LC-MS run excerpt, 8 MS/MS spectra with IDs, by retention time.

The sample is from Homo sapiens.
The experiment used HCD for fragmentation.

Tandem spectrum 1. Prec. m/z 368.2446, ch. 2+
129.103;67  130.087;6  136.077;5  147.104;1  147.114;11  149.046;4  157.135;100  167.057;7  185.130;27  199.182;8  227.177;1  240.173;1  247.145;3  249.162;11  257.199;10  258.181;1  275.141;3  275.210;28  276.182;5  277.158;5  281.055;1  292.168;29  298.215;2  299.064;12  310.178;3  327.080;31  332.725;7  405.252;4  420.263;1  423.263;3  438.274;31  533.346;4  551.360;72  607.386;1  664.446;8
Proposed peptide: ALLYKK 0.95
Order taken from the database: none
What each peak is: 129.10: y1-H2O; 130.09: y1-NH3; 136.08: Y immonium; 147.11: y1; 157.14: a2; 185.13: b2; 199.18: internal LL-CO; 227.18: internal LL; 249.16: internal LY-CO; 257.20: y2-H2O; 258.18: y2-NH3; 275.21: y2; 276.18: y4(2+); 277.16: internal LY; 292.17: internal YK; 298.22: b3; 332.73: y5(2+); 405.25: internal LYK; 420.26: y3-H2O; 438.27: y3; 533.35: y4-H2O; 551.36: y4; 664.45: y5

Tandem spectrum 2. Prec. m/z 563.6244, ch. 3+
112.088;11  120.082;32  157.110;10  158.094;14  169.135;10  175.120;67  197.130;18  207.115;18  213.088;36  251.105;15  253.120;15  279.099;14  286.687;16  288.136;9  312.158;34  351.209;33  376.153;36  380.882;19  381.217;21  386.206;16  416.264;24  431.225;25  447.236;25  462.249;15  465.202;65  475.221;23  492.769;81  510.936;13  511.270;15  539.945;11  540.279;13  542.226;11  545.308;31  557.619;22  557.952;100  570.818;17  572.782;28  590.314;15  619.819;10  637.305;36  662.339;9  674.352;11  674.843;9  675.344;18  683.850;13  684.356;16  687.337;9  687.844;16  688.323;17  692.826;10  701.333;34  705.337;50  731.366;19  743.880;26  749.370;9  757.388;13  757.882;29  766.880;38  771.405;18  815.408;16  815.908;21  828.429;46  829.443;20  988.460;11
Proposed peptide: RASFQDRGPEEQLR 0.99
Order taken from the database: none
What each peak is: 112.09: R-NH3 immonium; 120.08: F immonium; 157.11: y1-H2O; 158.09: b3(2+); 175.12: y1; 386.21: y6(2+); 416.26: y3; 431.23: b7(2+); 462.25: b4; 492.77: y8(2+); 545.31: y4; 557.62: prec-H2O(3+); 557.95: prec-NH3(3+); 572.78: b10(2+); 590.31: b5; 637.31: b11(2+); 674.35: y5; 687.84: y11(2+); 692.83: b12-NH3(2+); 701.33: b12(2+); 705.34: b6; 731.37: y12(2+); 749.37: b13-NH3(2+); 757.88: b13(2+); 766.88: y13(2+); 771.41: y6; 828.43: y7

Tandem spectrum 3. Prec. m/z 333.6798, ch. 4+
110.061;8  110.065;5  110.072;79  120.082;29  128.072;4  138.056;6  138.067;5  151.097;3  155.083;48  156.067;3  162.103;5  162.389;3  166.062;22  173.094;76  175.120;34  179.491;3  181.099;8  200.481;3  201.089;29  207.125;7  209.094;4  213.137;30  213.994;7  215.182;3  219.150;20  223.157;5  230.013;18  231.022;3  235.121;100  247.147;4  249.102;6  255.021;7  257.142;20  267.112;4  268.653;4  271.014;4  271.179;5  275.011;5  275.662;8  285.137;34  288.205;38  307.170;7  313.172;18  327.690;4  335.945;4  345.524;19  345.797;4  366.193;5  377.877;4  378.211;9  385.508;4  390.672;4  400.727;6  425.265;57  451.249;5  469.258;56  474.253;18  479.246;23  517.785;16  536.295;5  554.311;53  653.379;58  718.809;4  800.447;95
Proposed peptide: AEPPHFVEHIR 0.99
Order taken from the database: A1-E2
What each peak is: 110.07: H immonium; 120.08: F immonium; 173.09: a2; 175.12: y1; 201.09: b2; 207.13: internal PH-CO; 213.14: y3(2+); 219.15: internal FV-CO; 235.12: internal PH; 247.15: internal FV; 249.10: internal EH-H2O; 257.14: internal HF-CO; 267.11: internal EH; 268.65: y4-H2O(2+); 271.18: y2-NH3; 285.14: internal HF; 288.21: y2; 313.17: y7(3+); 345.52: y8(3+); 377.88: y9(3+); 400.73: y6(2+); 425.27: y3; 469.26: y7(2+); 479.25: internal PPHF; 517.79: y8(2+); 536.30: y4-H2O; 554.31: y4; 653.38: y5; 800.45: y6

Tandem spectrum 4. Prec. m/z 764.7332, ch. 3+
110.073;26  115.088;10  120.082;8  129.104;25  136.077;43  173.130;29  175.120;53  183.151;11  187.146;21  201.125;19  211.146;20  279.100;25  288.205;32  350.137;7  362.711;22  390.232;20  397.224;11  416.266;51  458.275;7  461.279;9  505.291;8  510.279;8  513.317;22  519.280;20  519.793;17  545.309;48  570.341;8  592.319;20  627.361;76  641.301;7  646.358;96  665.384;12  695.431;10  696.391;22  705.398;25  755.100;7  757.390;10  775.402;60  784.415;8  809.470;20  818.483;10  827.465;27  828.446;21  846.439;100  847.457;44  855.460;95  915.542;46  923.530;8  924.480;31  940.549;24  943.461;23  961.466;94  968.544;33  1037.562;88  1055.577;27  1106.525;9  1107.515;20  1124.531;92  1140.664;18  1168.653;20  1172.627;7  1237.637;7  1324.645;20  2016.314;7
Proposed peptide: ARTLAGGPMISIYDAETEQLR 0.99
Order taken from the database: A1-A5
What each peak is: 136.08: Y immonium; 173.13: internal IS-CO; 175.12: y1; 201.13: internal IS; 279.10: internal YD; 288.21: y2; 350.14: internal YDA; 362.71: b8(2+); 416.27: y3; 513.32: b5; 545.31: y4; 570.34: b6; 627.36: b7; 646.36: y5; 757.39: y6-H2O; 775.40: y6; 827.47: a9; 846.44: y7; 855.46: b9; 940.55: a10; 943.46: y8-H2O; 961.47: y8; 968.54: b10; 1037.56: b11-H2O; 1055.58: b11; 1106.53: y9-H2O; 1107.52: y9-NH3; 1124.53: y9; 1140.66: a12; 1168.65: b12; 1324.65: y11

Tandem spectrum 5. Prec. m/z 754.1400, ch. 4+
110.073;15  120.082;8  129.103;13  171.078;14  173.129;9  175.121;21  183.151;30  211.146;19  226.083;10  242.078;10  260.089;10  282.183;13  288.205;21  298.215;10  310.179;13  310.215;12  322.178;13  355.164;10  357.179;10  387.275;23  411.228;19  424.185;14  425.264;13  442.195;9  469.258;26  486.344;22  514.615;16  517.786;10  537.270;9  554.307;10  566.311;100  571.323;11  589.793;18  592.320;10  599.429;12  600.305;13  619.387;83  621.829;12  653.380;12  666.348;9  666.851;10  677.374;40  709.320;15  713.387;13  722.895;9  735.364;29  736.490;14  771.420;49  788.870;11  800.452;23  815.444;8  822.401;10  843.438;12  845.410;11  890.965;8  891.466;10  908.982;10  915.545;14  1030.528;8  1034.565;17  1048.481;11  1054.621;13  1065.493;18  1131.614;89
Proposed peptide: QDDKQILENLSTSPLAEPPHFVEHIR 0.90
Order taken from the database: Q1-L10, S11-S13, A16-E17
What each peak is: 110.07: H immonium; 120.08: F immonium; 175.12: y1; 183.15: internal PL-CO; 211.15: internal PL; 226.08: b2-H2O; 282.18: internal PLA; 288.21: y2; 357.18: internal LEN; 411.23: internal PLAE; 425.26: y3; 469.26: y7(2+); 514.62: y13(3+); 517.79: y8(2+); 554.31: y4; 566.31: y9(2+); 621.83: y10-H2O(2+); 653.38: y5; 666.35: y11(2+); 666.85: y11(2+) M+1; 722.90: y12(2+); 771.42: y13(2+); 800.45: y6; 908.98: y16(2+); 1030.53: b19-NH3(2+); 1034.57: y8; 1131.61: y9

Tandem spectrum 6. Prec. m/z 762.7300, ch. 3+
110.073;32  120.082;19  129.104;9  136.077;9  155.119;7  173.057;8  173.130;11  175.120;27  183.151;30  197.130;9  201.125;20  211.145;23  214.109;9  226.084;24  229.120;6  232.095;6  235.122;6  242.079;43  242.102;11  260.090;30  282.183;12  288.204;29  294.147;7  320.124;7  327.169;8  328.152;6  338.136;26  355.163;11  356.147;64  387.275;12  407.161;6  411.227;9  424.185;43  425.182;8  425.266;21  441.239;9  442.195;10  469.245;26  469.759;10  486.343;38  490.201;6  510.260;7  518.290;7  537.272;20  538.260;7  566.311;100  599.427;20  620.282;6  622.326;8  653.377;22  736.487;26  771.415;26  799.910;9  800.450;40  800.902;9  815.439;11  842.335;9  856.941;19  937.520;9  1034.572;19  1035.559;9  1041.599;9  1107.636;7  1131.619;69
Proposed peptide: LENLSTSPLAEPPHFVEHIR 0.90
Order taken from the database: L1-S7, P8-E11, V16-E17
What each peak is: 110.07: H immonium; 120.08: F immonium; 173.13: internal LS-CO; 175.12: y1; 183.15: internal PL-CO; 201.13: internal LS; 211.15: internal PL; 229.12: internal VE; 235.12: internal PH; 282.18: internal PLA; 288.20: y2; 411.23: internal PLAE; 425.27: y3; 469.25: y7(2+); 537.27: y4-NH3; 566.31: y9(2+); 622.33: y10-NH3(2+); 653.38: y5; 771.42: y13(2+); 800.45: y6; 856.94: y15-NH3(2+); 937.52: y7; 1034.57: y8; 1131.62: y9

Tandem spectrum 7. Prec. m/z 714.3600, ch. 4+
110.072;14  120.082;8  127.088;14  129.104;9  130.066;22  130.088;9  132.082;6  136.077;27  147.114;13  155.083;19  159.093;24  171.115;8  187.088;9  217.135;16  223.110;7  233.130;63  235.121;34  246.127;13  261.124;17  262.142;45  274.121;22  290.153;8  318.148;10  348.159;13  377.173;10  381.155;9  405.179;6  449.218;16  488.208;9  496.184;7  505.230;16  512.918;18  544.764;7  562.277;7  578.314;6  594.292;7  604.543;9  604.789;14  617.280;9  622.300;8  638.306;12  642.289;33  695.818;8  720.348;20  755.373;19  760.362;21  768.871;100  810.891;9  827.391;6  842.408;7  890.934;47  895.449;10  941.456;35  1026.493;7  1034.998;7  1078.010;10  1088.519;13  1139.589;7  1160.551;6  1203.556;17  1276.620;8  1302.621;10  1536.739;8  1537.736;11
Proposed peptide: LRIGPYSWTPFPHVDFWLHQDDK 0.90
Order taken from the database: L1-Y6, S7-T9
What each peak is: 110.07: H immonium; 120.08: F immonium; 127.09: b2-NH3(2+); 129.10: y1-H2O; 130.09: y1-NH3; 136.08: Y immonium; 147.11: y1; 155.08: internal GP; 159.09: W immonium; 171.12: internal IG; 233.13: internal PY-CO; 235.12: internal PH; 246.13: internal SW-CO; 261.12: internal PY; 262.14: y2; 274.12: internal SW; 318.15: internal GPY; 348.16: internal PYS; 377.17: y3; 381.16: internal HQD; 405.18: internal GPYS; 449.22: internal PHVD; 488.21: y4-NH3; 496.18: internal HQDD; 505.23: y4; 512.92: y12(3+); 544.76: y8(2+); 578.31: internal PFPHV; 594.29: y14(3+); 642.29: y5; 720.35: y11(2+); 755.37: y6; 760.36: y12-NH3(2+); 768.87: y12(2+); 842.41: y13(2+); 890.93: y14(2+); 941.46: y7; 1078.01: y17(2+); 1088.52: y8; 1203.56: y9; 1302.62: y10; 1536.74: y12; 1537.74: y12 M+1

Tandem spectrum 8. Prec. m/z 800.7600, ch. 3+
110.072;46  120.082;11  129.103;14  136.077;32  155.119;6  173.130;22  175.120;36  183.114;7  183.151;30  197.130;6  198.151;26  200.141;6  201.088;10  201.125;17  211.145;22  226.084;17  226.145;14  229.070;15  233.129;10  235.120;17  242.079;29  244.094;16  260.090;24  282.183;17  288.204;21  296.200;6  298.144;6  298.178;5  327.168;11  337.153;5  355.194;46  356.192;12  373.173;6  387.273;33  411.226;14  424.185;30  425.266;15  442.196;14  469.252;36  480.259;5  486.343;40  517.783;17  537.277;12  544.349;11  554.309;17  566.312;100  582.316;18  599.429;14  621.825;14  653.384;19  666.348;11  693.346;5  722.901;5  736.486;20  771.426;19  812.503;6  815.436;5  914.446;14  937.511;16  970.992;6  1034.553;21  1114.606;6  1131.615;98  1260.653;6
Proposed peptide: ILEN(+0.98)LSTSPLAEPPHFVEHIR 0.99
Order taken from the database: I1-S8, H15-F16
What each peak is: 110.07: H immonium; 120.08: F immonium; 173.13: internal LS-CO; 175.12: y1; 183.11: internal LS-H2O; 183.15: internal PL-CO; 201.09: internal AE; 201.13: internal LS; 211.15: internal PL; 235.12: internal PH; 282.18: internal PLA; 288.20: y2; 298.14: internal AEP; 298.18: internal SPL; 373.17: internal STSP; 411.23: internal PLAE; 425.27: y3; 469.25: y7(2+); 517.78: y8(2+); 537.28: y4-NH3; 554.31: y4; 566.31: y9(2+); 621.83: y10-H2O(2+); 653.38: y5; 666.35: y11(2+); 722.90: y12(2+); 771.43: y13(2+); 937.51: y7; 1034.55: y8; 1114.61: y9-NH3; 1131.62: y9; 1260.65: y10